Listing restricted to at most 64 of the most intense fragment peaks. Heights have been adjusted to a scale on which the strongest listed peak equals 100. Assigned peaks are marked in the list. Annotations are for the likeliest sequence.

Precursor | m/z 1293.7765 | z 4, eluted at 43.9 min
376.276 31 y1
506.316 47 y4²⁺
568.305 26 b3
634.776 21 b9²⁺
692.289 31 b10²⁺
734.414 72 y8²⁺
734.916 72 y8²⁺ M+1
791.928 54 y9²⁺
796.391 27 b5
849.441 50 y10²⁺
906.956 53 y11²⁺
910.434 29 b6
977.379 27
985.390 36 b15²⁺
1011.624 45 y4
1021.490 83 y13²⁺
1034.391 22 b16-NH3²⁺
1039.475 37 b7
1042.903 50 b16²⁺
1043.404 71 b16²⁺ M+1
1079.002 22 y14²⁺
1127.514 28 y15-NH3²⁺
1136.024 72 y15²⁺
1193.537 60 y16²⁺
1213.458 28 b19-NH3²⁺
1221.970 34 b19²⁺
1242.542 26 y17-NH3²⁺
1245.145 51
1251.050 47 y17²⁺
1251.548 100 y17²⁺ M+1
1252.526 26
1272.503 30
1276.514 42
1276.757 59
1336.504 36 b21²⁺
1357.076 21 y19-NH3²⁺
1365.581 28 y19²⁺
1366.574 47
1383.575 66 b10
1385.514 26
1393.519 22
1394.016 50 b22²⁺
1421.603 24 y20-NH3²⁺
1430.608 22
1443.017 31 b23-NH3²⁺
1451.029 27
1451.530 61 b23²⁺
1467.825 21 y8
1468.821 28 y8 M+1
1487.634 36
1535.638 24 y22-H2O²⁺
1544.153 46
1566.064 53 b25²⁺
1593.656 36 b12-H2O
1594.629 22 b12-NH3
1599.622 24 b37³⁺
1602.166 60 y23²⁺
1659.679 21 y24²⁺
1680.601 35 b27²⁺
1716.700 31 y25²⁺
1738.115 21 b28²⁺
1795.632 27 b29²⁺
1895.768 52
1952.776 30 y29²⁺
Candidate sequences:
1. [+229.1629]-SNHNNNENDDNNENDDN[+0.9840]NENDDDNDNDDDDNINDK[+229.1629]YDK[+229.1629] (40%)
2. [+229.1629]-SNHNNNENDDNNENDDNN[+0.9840]ENDDDNDNDDDDNINDK[+229.1629]YDK[+229.1629] (35%)
3. [+229.1629]-SNHNNNENDDNNENDDNNEN[+0.9840]DDDNDNDDDDNINDK[+229.1629]YDK[+229.1629] (10%)
4. [+229.1629]-SNHNNNENDDNNENDDNNENDDDNDNDDDDNINDK[+229.1629]YDK[+229.1629] as its M+1 isotope (5%)
Protein match: Nucleoporin NUP637, putative (PF3D7_0609000, C6KST7); Position in protein: 4729-4766; Precursor neutral mass: 5171.077 Da

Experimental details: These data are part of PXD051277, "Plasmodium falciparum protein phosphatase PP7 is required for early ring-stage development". The sample was taken from Plasmodium falciparum 3D7. Protease used: trypsin. Instrument = Orbitrap Eclipse; fragmentation = CID.